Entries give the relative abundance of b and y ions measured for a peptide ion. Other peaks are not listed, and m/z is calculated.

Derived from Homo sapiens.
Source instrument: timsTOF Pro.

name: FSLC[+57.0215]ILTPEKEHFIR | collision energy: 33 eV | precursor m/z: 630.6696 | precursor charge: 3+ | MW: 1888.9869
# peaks
1269.6949  134 "y10"
1156.6110  163 "y9"
1055.5632  334 "y8"
958.5105  82 "y7"
871.9666  308 "y14 2+"
829.4679  267 "y6"
828.4505  252 "y13 2+"
771.9085  256 "y12 2+"
734.3906  137 "b6"
701.3729  163 "y5"
691.8932  256 "y11 2+"
635.3511  483 "y10 2+"
621.3065  137 "b5"
595.3179  37 "b10 2+"
578.8091  999 "y9 2+"
572.3303  732 "y4"
528.2853  873 "y8 2+"
508.2224  460 "b4"
479.7589  193 "y7 2+"
435.2714  45 "y3"
348.1918  134 "b3"
288.2030  264 "y2"
235.1077  89 "b2"

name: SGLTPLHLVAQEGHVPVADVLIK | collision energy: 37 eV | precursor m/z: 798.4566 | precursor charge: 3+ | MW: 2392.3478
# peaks
1303.7004  43 "b13"
1246.6790  251 "b12"
1124.1284  99 "b22 2+"
1090.6619  91 "y10"
1068.6124  272 "y20 2+"
1067.5864  225 "b21 2+"
1018.0886  497 "y19 2+"
1011.0444  195 "b20 2+"
989.5778  156 "b10"
969.5622  52 "y18 2+"
961.5101  268 "b19 2+"
953.6030  264 "y9"
918.5407  48 "b9"
913.0201  195 "y17 2+"
903.9967  147 "b18 2+"
854.5346  999 "y8"
844.4907  437 "y16 2+"
819.4723  190 "b8"
787.9487  264 "y15 2+"
770.4175  195 "b15 2+"
757.4818  43 "y7"
738.4145  160 "y14 2+"
720.8834  311 "b14 2+"
706.3882  48 "b7"
658.4134  112 "y6"
587.3763  208 "y5"
574.3453  164 "y11 2+"
569.3293  48 "b6"
545.8346  398 "y10 2+"
472.3493  285 "y4"
427.7709  212 "y8 2+"
373.2809  229 "y3"
359.1925  234 "b4"
260.1969  324 "y2"
258.1448  229 "b3"

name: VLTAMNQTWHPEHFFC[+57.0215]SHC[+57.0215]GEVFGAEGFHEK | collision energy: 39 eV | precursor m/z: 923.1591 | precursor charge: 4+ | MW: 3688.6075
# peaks
1587.6721  307 "y26 2+"
1472.6412  79 "b25 2+"
1466.6368  165 "y13"
1323.0579  189 "y22 2+"
1285.5436  338 "b21 2+"
1254.5284  173 "y21 2+"
1182.5724  79 "b10"
1120.5422  228 "y10"
1112.4962  448 "b18 2+"
1072.9513  212 "y18 2+"
1045.5135  87 "b9"
1021.4738  283 "y9"
999.4171  181 "y17 2+"
925.8829  503 "y16 2+"
874.4053  87 "y8"
773.3670  496 "b13 2+"
746.3468  157 "y6"
733.8221  543 "y13 2+"
630.3279  401 "b6"
617.3042  173 "y5"
591.7899  354 "b10 2+"
516.2850  362 "b5"
511.2405  417 "y9 2+"
413.2143  519 "y3"
409.1956  999 "y7 2+"
385.2445  173 "b4"
314.2074  606 "b3"
276.1554  629 "y2"
213.1598  79 "b2"

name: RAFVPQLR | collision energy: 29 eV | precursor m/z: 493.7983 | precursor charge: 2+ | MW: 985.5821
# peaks
830.4883  465 "y7"
812.4777  227 "b7"
759.4512  636 "y6"
699.3937  874 "b6"
612.3828  272 "y5"
571.3351  114 "b5"
513.3143  818 "y4"
474.2823  999 "b4"
375.2139  647 "b3"
288.2030  114 "y2"

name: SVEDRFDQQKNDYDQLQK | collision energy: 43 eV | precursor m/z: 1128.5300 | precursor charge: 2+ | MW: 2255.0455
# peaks
1462.6558  161 "b12"
1105.4908  435 "b9"
977.4323  193 "b8"
849.3737  741 "b7"
631.3409  580 "y5"
587.2784  693 "b5"
516.3140  999 "y4"

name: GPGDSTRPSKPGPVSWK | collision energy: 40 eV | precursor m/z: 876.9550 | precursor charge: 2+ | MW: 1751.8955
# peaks
1339.7480  706 "y12"
1082.5994  172 "y10"
983.4905  207 "b10"
855.3955  413 "b9"
770.4196  379 "y7"
673.3668  861 "y6"
671.3107  999 "b7"
616.3453  947 "y5"
420.2242  379 "y3"
414.1619  190 "b5"
333.1921  723 "y2"